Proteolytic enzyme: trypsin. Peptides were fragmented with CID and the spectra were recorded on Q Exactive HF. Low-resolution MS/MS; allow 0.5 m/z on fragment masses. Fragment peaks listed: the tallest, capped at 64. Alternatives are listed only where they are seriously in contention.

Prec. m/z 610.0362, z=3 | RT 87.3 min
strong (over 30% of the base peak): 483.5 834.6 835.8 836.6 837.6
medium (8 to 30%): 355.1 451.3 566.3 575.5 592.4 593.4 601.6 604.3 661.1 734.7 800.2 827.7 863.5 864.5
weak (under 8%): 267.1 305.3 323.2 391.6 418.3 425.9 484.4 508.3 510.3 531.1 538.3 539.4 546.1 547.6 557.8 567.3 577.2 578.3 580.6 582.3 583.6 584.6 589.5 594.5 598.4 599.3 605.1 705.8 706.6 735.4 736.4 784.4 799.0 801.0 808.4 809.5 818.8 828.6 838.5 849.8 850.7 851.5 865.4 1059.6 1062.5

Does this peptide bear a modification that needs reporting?
Yes, this peptide has a TMTpro tag on the N-terminus and a TMTpro tag on K2.

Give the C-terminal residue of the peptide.
The residue is arginine (R).

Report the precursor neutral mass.
The expression (m/z − 1.00728) × 3 evaluates to 1827.087 Da.

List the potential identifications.
- [TMTpro]-LK[TMTpro]DQNIFVSR (99%)

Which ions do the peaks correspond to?
483.5 -> b3++ | 863.5 -> y7 | 827.7 -> b9++ | 864.5 -> y7 13C | 734.7 -> b7++ | 661.1 -> b6++ | 850.7 -> b2 | 418.3 -> b1 | 508.3 -> y4

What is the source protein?
RNA-binding protein 28 (RBM28, Q9NW13), residues 477 to 486.